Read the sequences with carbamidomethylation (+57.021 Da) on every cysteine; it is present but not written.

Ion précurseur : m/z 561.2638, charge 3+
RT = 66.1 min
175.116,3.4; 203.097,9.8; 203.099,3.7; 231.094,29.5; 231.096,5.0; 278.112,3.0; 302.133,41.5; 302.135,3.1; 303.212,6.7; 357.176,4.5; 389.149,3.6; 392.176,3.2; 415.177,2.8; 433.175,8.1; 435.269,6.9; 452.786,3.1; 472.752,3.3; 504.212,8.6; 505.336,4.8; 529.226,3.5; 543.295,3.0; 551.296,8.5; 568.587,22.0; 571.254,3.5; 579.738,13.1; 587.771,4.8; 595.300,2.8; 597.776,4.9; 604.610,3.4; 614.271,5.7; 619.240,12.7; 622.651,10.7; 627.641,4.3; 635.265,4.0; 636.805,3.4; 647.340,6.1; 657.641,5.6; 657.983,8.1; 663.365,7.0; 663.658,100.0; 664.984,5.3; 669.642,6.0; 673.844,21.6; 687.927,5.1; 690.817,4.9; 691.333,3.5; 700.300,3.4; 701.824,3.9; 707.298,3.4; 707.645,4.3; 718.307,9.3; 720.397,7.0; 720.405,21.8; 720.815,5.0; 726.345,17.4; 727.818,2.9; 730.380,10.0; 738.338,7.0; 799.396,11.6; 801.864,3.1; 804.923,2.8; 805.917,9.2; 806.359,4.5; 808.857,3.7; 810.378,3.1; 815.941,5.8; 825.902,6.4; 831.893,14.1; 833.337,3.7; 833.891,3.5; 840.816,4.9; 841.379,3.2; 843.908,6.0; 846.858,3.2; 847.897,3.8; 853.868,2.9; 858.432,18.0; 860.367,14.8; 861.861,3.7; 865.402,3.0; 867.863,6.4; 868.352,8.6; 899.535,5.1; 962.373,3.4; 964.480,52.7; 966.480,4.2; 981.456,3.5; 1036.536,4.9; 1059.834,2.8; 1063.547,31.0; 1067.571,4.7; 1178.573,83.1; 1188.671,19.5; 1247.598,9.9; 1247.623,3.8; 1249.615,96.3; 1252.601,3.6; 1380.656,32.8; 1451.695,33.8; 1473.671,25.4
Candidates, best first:
* TEAMADVDEGIDFLR	0.99
Modified residues: none | Molecular formula: C71H112N18O27S | Monoisotopic mass: 1680.7665 Da | Precursor error: +1.8 ppm | Bonds covered: 10 of 14 | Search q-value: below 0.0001 | Order not shown by the fragments: T1-E2, G10-D12, F13-L14
Peak labels: y1 175.12, a2 203.10, b2 231.10, b3 302.14, internal AMAD 389.15, b4 433.18, y3 435.27, b5 504.21, b6 619.24, y12^2+ 690.82, b7-H2O 700.30, b7 718.31, y6 720.41, y13^2+ 726.35, b8 833.34, b9 962.37, y8 964.48, y9 1063.55, y10 1178.57, y11 1249.62, y12 1380.66, y13 1451.70

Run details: Sample species: Cuniculiplasma divulgatum. Experimental condition: strain: S5 (JCM 30642T); material: cells; medium: modified DSMZ medium 88. Protease for the digest: trypsin.